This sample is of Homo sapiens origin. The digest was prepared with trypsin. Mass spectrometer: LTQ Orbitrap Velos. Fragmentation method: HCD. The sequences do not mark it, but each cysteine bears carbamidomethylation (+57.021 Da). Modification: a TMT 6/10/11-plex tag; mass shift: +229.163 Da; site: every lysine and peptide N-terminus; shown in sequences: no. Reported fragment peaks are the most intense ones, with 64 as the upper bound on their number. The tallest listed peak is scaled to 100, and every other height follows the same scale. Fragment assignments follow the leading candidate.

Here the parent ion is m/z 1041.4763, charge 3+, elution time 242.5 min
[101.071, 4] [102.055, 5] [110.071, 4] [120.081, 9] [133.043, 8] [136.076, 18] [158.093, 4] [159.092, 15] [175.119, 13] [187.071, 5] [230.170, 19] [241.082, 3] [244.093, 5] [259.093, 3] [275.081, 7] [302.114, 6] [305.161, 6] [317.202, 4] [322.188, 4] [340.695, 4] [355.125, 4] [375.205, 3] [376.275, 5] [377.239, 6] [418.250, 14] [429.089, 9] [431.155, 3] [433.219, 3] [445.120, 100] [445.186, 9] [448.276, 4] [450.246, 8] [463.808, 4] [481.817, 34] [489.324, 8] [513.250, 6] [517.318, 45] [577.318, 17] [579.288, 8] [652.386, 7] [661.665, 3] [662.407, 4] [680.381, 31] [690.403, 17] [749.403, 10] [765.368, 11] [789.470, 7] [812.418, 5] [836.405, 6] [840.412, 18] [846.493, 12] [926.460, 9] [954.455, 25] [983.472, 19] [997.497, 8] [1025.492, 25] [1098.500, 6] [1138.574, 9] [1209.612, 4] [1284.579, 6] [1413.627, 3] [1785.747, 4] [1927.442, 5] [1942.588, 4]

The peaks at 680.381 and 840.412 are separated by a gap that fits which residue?
The peaks are 160.031 apart, matching cysteine (C) with carbamidomethylation with residue mass 160.031.

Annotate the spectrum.
175.119 → y1 +R
322.188 → y2 +F
450.246 → y3 +Q
579.288 → y4 +E
765.368 → y5 +W
836.405 → y6 +A
983.472 → y7 +F
1098.500 → y8 +D
1284.579 → y9 +W
1413.627 → y10 +E
1785.747 → y14
317.202 → b1 +S
418.250 → b2 +T
517.318 → b3 +V
680.381 → b4 +Y
840.412 → b5 +C
954.455 → b6 +N
1025.492 → b7 +A
1138.574 → b8 +I
1209.612 → b9 +A
158.093 → y1-NH3
305.161 → y2-NH3
433.219 → y3-NH3
489.324 → a3
652.386 → a4
812.418 → a5
926.460 → a6
997.497 → a7
187.071 → internal GE
241.082 → internal EE-H2O
244.093 → internal GGE
259.093 → internal EE
275.081 → internal CN
302.114 → internal WD
431.155 → internal EWD
101.071 → imm Q
102.055 → imm E
120.081 → imm F
133.043 → imm C(cam)
136.076 → imm Y
159.092 → imm W
230.170 → cleaved tag

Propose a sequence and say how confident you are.
STVYCNAIAQGGEEEWDFAWEQFR
Posterior probability: 0.99
Other contenders: nothing close

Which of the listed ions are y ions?
y1, y2, y3, y4, y5, y6, y7, y8, y9, y10 and y14.

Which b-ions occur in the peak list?
b1, b2, b3, b4, b5, b6, b7, b8 and b9.

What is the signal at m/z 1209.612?
m/z 1209.612, ion b9, the first 9 residues (STVYCNAIA), charge 1+.